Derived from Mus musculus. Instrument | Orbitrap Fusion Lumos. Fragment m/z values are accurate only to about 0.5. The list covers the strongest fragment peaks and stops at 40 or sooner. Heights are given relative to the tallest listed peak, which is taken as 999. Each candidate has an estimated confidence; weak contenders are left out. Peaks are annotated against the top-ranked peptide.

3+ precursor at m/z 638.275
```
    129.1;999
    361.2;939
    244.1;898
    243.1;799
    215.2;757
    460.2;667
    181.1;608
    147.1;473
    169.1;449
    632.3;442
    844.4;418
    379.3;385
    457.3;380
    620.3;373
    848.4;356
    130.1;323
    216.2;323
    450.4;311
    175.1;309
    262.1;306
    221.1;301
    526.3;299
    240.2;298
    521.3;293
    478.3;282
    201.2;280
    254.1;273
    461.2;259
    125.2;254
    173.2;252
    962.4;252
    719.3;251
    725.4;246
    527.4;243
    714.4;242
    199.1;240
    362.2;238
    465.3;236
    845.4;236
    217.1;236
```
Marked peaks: none
Peptide: no peptide assigned